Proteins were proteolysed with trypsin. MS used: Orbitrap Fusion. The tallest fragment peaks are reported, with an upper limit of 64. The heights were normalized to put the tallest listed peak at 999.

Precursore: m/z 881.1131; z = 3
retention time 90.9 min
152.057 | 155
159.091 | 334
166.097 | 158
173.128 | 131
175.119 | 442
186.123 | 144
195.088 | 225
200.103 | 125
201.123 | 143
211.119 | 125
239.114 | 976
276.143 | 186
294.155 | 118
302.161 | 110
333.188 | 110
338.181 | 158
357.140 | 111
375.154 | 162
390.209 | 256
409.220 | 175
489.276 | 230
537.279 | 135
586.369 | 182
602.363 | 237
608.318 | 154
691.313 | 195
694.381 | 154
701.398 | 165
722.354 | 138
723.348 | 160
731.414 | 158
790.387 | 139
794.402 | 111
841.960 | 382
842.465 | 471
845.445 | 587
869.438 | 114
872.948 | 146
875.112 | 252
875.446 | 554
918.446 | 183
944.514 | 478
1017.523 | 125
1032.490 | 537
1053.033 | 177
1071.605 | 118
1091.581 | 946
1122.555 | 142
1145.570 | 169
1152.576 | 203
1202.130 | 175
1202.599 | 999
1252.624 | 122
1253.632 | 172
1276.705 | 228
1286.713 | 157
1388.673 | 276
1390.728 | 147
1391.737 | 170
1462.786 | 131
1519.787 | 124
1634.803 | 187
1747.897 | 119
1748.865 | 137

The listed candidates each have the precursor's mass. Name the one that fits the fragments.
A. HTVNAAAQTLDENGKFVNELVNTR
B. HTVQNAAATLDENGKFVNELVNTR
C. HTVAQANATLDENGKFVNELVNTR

The answer is C. How many b and y ions does each candidate match? 19 for A, 20 for B and 25 for C.

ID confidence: almost certain, 99%
Explained peaks:
175.119  y1 +R
390.209  y3 +NT
489.276  y4 +V
602.363  y5 +L
731.414  y6 +E
845.445  y7 +N
944.514  y8 +V
1091.581  y9 +F
1276.705  y11 +GK
1390.728  y12 +N
1519.787  y13 +E
1634.803  y14 +D
1747.897  y15 +L
1017.523  y18^2+ +NAT
1053.033  y19^2+ +A
1152.576  y21^2+ +AQ
1202.130  y22^2+ +V
1252.624  y23^2+ +T
239.114  b2 +HT
338.181  b3 +V
409.220  b4 +A
537.279  b5 +Q
608.318  b6 +A
722.354  b7 +N
1122.555  b11
211.119  a2
875.112  parent-H2O^3+
875.446  parent-NH3^3+
173.128  internal TV-CO
186.123  internal GK
200.103  internal AQ
201.123  internal TV
1391.737  y12 isotope